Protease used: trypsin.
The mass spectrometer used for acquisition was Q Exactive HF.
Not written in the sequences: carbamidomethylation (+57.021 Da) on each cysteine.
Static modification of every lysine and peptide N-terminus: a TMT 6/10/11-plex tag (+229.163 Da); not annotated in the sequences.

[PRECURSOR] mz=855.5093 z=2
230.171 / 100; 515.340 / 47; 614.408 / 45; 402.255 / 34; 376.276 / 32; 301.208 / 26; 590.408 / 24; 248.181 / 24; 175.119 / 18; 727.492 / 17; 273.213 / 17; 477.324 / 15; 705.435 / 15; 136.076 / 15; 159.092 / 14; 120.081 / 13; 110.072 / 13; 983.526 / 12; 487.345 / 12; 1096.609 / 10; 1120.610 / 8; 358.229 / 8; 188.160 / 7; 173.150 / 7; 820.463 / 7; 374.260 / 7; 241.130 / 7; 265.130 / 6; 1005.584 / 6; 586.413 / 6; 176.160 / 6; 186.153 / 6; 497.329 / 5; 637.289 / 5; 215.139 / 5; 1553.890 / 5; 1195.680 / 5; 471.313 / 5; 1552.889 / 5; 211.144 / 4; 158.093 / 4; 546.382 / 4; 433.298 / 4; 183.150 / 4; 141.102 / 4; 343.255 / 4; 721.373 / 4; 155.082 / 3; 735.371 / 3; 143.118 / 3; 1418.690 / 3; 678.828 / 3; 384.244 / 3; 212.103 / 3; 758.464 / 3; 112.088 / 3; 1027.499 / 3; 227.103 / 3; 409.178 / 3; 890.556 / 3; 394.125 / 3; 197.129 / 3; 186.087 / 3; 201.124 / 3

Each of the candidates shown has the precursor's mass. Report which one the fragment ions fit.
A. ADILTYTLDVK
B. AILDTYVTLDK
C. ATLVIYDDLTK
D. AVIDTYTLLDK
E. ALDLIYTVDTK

Best fit: C
b and y ions matched in the spectrum: 2 for A, 4 for B, 16 for C, 2 for D and 3 for E.

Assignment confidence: secure
Annotation:
ion	m/z
imm Y	136.08
internal-TL-18	197.13
internal-TL	215.14
tag ion	230.17
a1	273.21
b1	301.21
a2	374.26
y1	376.28
b2-18	384.24
internal-YDD	394.13
b2	402.26
y2	477.32
a3	487.35
b3-18	497.33
b3	515.34
a4	586.41
y3	590.41
b4	614.41
y4	705.44
b5	727.49
y5	820.46
b6	890.56
y6	983.53
b7	1005.58
y7	1096.61
b8	1120.61
y8	1195.68